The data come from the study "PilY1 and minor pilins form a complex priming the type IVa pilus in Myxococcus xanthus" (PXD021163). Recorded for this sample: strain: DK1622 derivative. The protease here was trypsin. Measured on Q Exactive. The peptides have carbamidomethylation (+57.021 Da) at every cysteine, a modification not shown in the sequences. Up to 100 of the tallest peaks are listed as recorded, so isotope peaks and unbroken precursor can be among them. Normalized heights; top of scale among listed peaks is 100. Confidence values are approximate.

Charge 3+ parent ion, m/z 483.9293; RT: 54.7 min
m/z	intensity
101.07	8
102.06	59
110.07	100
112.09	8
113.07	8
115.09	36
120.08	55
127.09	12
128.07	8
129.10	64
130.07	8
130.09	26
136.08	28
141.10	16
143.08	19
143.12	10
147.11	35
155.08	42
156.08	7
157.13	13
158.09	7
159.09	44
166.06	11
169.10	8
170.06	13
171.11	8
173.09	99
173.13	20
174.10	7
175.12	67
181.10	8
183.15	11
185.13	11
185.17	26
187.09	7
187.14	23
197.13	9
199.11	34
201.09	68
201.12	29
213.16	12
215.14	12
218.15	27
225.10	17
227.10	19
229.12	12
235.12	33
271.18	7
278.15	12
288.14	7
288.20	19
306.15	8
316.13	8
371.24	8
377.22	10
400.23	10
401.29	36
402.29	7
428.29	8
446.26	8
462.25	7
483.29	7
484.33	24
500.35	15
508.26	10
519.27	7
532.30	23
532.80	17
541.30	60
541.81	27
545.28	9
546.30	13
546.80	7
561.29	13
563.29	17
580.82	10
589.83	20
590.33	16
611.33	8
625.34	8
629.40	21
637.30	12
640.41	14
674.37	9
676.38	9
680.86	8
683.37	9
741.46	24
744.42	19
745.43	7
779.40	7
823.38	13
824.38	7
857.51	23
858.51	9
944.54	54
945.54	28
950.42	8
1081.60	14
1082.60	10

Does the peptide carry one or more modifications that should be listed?
No, none to report.

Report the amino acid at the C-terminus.
Arginine, symbol R.

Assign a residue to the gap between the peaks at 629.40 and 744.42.
Measured gap 115.02 versus residue mass 115.03: a match to aspartate (D).

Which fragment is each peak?
immonium E at 102.06, immonium H at 110.07, immonium R-NH3 at 112.09, y(1)-NH3 at 158.09, a(2) at 173.09, a(2) M+1 at 174.10, y(1) at 175.12, b(2) at 201.09, y(2)-NH3 at 271.18, y(2) at 288.20, internal-APH at 306.15, y(3) at 401.29, y(3) M+1 at 402.29, y(4) at 500.35, y(9)-H2O^2 at 532.30, y(9)-H2O^2 M+1 at 532.80, y(9)^2 at 541.30, y(9)^2 M+1 at 541.81, y(10)-H2O^2 at 580.82, y(10)^2 at 589.83, y(10)^2 M+1 at 590.33, y(11)^2 at 625.34, y(5) at 629.40, y(12)-H2O^2 at 680.86, y(6) at 744.42, y(6) M+1 at 745.43, y(7) at 857.51, y(7) M+1 at 858.51, y(8) at 944.54, y(8) M+1 at 945.54, b(9) at 950.42, y(9) at 1081.60, y(9) M+1 at 1082.60

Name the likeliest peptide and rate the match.
AEAPHSLDEVLLR, probability 0.99

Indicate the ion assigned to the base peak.
For m/z 110.07, the assignment is immonium H: the immonium ion of histidine.

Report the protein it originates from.
Glyoxalase family protein (MXAN_6123, Q1CZB5), residues 70 to 82.

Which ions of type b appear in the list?
b2 and b9.

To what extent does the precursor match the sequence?
With a calculated m/z of 483.9281, the error comes to +2.6 ppm.